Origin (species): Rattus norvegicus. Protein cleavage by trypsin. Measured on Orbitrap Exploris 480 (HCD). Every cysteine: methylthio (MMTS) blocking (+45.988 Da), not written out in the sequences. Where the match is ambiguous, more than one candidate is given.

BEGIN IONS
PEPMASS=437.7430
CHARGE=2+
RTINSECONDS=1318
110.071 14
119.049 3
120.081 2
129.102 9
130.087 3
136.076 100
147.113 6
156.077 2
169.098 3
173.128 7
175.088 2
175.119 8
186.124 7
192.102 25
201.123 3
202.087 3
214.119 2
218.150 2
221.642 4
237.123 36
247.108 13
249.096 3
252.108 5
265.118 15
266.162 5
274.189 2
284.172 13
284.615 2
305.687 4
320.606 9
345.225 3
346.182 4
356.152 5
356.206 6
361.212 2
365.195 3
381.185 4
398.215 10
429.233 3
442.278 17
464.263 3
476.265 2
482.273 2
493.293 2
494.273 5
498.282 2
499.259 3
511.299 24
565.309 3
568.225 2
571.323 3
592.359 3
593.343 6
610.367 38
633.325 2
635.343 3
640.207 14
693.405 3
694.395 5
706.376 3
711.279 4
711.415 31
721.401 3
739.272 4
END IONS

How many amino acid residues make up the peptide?
7 residues long.

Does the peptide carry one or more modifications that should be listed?
The answer is no.

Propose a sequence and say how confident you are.
YTVLNHK - 99%

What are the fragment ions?
110.071  imm(H)
129.102  y1-H2O
130.087  y1-NH3
136.076  imm(Y)
147.113  y1
173.128  internal-TV-CO
201.123  internal-TV
237.123  a2
247.108  b2-H2O
252.108  internal-NH
265.118  b2
266.162  y2-H2O
284.172  y2
305.687  y5^2+
365.195  internal-LNH
381.185  y3-NH3
398.215  y3
429.233  precursor-NH3^2+
464.263  internal-VLNH
494.273  y4-NH3
511.299  y4
593.343  y5-NH3
610.367  y5
693.405  y6-H2O
694.395  y6-NH3
711.415  y6

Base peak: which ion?
m/z 136.076 corresponds to imm(Y), i.e. the immonium ion of tyrosine.